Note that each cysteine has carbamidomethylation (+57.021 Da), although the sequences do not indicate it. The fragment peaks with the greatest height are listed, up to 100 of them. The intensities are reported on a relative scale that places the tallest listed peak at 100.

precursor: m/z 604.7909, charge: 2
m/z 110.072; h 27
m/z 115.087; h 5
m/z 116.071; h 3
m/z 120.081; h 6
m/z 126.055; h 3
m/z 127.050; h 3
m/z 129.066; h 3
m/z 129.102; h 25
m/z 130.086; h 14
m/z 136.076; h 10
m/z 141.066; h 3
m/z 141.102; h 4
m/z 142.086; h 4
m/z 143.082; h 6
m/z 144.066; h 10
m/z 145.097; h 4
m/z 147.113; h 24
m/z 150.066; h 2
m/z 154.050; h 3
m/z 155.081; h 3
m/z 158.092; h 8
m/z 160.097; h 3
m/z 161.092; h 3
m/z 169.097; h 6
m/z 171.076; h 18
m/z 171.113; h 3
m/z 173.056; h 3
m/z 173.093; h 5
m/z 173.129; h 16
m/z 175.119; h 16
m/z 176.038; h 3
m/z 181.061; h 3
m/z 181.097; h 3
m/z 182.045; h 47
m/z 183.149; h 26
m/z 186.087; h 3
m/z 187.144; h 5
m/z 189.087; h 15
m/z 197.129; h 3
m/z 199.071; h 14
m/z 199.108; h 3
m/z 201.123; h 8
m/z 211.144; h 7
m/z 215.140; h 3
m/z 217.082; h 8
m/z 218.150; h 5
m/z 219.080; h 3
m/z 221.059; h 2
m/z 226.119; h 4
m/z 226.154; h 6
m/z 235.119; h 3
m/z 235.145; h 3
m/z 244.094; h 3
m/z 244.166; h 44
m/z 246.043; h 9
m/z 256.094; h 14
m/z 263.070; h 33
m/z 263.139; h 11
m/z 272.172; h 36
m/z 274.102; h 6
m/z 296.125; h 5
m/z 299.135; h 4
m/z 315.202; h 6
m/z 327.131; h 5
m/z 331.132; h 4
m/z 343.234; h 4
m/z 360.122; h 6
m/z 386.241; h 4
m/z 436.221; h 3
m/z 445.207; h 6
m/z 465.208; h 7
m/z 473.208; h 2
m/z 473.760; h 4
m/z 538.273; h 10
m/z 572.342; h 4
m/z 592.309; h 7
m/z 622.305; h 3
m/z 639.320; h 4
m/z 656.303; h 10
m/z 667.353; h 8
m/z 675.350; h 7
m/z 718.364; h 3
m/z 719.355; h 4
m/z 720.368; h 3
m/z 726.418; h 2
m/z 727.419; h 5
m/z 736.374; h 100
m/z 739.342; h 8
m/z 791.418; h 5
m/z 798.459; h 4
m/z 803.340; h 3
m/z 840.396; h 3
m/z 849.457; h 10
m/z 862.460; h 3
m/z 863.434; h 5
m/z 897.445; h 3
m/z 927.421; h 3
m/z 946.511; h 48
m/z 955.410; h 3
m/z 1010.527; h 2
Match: DM[Oxidation]PLPTHEPR - 0.99
Theoretical neutral mass: 1207.5656 Da; Precursor mass error: +1.4 ppm; Backbone bonds with an ion: 7 of 9; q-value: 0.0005
Labelled peaks:
y1 +R 175.119
y2 +P 272.172
y4 +HE 538.273
y5 +T 639.320
y6 +P 736.374
y7 +L 849.457
y8 +P 946.511
y8(2+) 473.760
b2 +DM[Oxidation] 263.070
b3 +P 360.122
b4 +L 473.208
y1-NH3 158.092
y6-H2O 718.364
b2-CH4SO 199.071
b3-CH4SO 296.125
int. PTHE 465.208
int. PLPTHE 675.350
H immonium 110.072

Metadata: Species listed for the study: Spodoptera frugiperda and Trichoplusia ni. Protein digestion was performed with trypsin. Fragments with a clear isotope pattern were recalculated as singly charged ions.